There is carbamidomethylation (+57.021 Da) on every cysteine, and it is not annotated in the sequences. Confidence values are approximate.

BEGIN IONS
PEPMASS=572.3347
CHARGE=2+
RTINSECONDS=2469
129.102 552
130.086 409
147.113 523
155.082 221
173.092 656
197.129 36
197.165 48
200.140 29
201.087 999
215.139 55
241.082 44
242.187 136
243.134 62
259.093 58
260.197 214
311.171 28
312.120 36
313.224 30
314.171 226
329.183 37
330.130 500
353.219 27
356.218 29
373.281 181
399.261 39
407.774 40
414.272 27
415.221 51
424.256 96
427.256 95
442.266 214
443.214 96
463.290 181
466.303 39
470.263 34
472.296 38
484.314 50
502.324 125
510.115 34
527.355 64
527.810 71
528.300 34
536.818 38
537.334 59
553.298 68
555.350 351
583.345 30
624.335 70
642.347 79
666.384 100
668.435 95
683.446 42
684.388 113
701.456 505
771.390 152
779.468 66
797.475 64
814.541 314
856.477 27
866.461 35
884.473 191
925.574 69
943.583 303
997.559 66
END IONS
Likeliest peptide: AEELKAELLK, secure, 99%
Mass error: +0.1 ppm
Intensity explained: 88%
Cleavages seen: 8 of 9
Taxon: Homo sapiens
Measured neutral mass: 1142.655 Da
Order taken from the database: K5-A6
Assignments:
y(1)-H2O: 129.102
y(1)-NH3: 130.086
y(1): 147.113
a(2): 173.092
KA internal: 200.140
b(2): 201.087
EL-CO internal: 215.139
EE-H2O internal: 241.082
y(2)-H2O: 242.187
EL internal: 243.134
EE internal: 259.093
y(2): 260.197
KAE-H2O internal: 311.171
b(3)-H2O: 312.120
LKA internal: 313.224
AEL internal: 314.171
KAE internal: 329.183
b(3): 330.130
ELL internal: 356.218
y(3): 373.281
y(7)-NH3++: 399.261
y(7)++: 407.774
a(4): 415.221
AELL internal: 427.256
ELKA internal: 442.266
b(4): 443.214
y(8)-H2O++: 463.290
y(8)++: 472.296
y(4)-H2O: 484.314
y(4): 502.324
y(9)-H2O++: 527.810
y(9)-NH3++: 528.300
y(9)++: 536.818
b(5)-H2O: 553.298
y(5)-H2O: 555.350
b(6)-H2O: 624.335
b(6): 642.347
y(6)-H2O: 683.446
y(6): 701.456
b(7): 771.390
y(7): 814.541
a(8): 856.477
b(8)-H2O: 866.461
b(8): 884.473
y(8)-H2O: 925.574
y(8): 943.583
b(9): 997.559

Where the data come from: Material from Homo sapiens was analysed. Digestion: trypsin. Fragmentation: HCD.